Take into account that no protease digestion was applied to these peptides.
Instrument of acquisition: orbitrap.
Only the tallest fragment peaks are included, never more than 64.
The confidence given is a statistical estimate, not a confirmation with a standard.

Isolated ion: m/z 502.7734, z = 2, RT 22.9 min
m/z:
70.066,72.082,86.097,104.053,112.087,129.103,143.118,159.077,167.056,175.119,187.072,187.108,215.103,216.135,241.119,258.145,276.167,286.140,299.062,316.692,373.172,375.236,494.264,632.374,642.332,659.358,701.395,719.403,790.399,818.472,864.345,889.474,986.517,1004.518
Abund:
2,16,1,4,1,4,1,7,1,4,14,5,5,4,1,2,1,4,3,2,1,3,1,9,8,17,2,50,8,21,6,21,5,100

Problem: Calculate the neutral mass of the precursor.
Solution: 1003.532 Da. Working: subtract the proton mass 1.00728 from the m/z, then multiply by 2.

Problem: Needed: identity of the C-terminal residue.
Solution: R (arginine).

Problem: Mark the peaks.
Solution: y1 +R 175.119, y2 +T 276.167, y3 +V 375.236, y5 +KE 632.374, y5^2 316.692, y6 +S 719.403, y7 +V 818.472, b2 +DA 187.072, b3 +V 286.140, b4 +S 373.172, y6-18 701.395, a2 159.077, a3 258.145, prec-17^2 494.264, internal VS 187.108, internal SK 216.135, immonium V 72.082, immonium R-17 112.087

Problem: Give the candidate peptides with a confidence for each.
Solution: DAVSKEVTR, probability 0.99